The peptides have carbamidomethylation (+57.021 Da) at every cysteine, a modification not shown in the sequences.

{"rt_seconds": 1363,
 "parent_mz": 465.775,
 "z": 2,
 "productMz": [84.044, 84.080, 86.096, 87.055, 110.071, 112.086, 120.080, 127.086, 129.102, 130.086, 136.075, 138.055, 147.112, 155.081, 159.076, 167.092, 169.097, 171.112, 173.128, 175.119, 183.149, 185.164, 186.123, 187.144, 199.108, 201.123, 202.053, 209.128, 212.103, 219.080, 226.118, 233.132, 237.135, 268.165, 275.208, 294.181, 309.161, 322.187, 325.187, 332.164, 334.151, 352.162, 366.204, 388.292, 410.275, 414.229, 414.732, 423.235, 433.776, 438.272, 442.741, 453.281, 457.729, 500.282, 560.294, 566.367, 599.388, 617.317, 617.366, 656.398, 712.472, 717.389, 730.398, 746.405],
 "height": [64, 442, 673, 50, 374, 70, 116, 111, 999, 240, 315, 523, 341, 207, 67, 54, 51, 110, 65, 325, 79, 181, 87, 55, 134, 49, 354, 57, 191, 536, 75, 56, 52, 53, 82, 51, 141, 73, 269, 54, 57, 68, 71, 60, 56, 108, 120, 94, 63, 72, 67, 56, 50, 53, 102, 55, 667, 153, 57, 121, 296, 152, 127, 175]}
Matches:
#1 AM[Oxidation]LPNIKK - 99%
Molecular formula: C41H75N11O11S | Intensity explained: 48% | Bond coverage: 5 of 7
Annotation:
mz,ion
84.08,imm K-NH3
86.10,imm L/I
87.06,imm N
129.10,y(1)-H2O
130.09,y(1)-NH3
147.11,y(1)
155.08,b(2)-CH4SO
219.08,b(2)
268.17,b(3)-CH4SO
275.21,y(2)
325.19,internal-LPN
332.16,b(3)
388.29,y(3)
433.78,parent-CH4SO++
438.27,internal-LPNI
453.28,internal-PNIK
599.39,y(5)
712.47,y(6)

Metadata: Sample from Prevotella intermedia ATCC 25611 = DSM 20706. Peptides were produced with trypsin as the protease. The measurements were made on Orbitrap Fusion Lumos.